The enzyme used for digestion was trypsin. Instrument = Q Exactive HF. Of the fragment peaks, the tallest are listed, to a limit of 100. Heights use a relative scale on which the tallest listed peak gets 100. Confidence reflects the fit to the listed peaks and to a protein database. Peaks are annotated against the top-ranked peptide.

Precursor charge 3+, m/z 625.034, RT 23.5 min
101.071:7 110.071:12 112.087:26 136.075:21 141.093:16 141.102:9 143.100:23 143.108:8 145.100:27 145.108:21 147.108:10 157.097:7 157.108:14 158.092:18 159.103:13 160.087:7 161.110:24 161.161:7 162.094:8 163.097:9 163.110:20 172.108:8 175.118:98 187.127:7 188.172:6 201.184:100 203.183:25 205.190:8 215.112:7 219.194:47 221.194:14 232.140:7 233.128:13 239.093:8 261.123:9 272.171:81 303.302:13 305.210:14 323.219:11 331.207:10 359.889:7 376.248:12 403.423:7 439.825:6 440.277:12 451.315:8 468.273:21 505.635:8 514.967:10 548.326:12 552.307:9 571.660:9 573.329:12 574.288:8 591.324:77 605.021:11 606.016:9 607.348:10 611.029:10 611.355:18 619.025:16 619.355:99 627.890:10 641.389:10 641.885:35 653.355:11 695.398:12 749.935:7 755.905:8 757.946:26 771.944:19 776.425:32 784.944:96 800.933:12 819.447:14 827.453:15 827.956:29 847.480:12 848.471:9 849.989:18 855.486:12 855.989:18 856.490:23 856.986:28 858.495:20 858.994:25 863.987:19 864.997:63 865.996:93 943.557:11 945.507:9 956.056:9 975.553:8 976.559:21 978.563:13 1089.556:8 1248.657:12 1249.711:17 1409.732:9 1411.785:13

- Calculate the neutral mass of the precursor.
  1872.080 Da, i.e. (m/z − 1.00728) × 3.

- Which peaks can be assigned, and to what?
  immonium R-17 = 112.087 | immonium Y = 136.075 | y1-18 = 157.108 | y1-17 = 158.092 | y1 = 175.118 | y2-17 = 215.112 | y2 = 232.140 | tag ion = 305.210 | y3 = 331.207 | a1 = 440.277 | b1 = 468.273 | y5 = 591.324 | b2-17 = 607.348 | parent-18^3+ = 619.025 | parent-17^3+ = 619.355 | b5^2+ = 641.885 | b7^2+ = 771.944 | b9^2+ = 849.989 | y8 = 1249.711

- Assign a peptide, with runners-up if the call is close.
  (+304.21)-YRPK(+304.21)EPYVGR
Chance of being right: 99%

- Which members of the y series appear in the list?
  y1, y2, y3, y5 and y8.